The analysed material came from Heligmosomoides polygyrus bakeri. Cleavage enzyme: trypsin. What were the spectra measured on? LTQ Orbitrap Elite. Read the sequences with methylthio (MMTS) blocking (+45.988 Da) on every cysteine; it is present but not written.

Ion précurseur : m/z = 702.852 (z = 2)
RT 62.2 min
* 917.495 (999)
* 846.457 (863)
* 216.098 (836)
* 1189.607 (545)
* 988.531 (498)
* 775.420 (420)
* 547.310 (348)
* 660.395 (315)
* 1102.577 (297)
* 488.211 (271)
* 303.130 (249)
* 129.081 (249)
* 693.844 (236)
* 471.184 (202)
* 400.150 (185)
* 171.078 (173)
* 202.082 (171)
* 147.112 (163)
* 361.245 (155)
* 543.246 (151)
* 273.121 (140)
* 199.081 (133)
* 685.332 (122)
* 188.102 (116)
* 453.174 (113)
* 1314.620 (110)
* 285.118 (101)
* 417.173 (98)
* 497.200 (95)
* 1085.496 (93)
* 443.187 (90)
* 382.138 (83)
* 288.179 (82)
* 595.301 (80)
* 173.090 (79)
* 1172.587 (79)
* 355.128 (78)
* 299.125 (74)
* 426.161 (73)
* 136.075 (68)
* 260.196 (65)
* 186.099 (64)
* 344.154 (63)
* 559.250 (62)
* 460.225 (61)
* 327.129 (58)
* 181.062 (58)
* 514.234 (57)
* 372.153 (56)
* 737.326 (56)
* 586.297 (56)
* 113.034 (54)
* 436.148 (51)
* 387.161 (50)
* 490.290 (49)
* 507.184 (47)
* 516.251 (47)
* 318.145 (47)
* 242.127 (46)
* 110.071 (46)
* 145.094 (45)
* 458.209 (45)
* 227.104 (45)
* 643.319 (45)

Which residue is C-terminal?
Lysine (K)

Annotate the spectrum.
| m/z | ion |
|---|---|
| 147.112 | y1+ |
| 260.196 | y2+ |
| 361.245 | y3+ |
| 490.290 | y4+ |
| 547.310 | y5+ |
| 660.395 | y6+ |
| 775.420 | y7+ |
| 846.457 | y8+ |
| 917.495 | y9+ |
| 988.531 | y10+ |
| 1102.577 | y11+ |
| 1189.607 | y12+ |
| 595.301 | y12++ |
| 216.098 | b2+ |
| 303.130 | b3+ |
| 417.173 | b4+ |
| 488.211 | b5+ |
| 559.250 | b6+ |
| 1172.587 | y12-NH3+ |
| 586.297 | y12-H2O++ |
| 643.319 | y13-H2O++ |
| 285.118 | b3-H2O+ |
| 400.150 | b4-NH3+ |
| 471.184 | b5-NH3+ |
| 188.102 | a2+ |
| 693.844 | precursor-H2O++ |
| 202.082 | int(NS) |
| 273.121 | int(SNA) |
| 387.161 | int(NSNA) |

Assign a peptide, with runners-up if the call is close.
TNSNAAADIGETIK
Certainty: 0.99

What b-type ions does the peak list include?
b2, b3, b4, b5 and b6.

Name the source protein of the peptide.
Venom allergen/ancylostoma secreted protein-like 14 (G4XWY2), residues 314 to 327.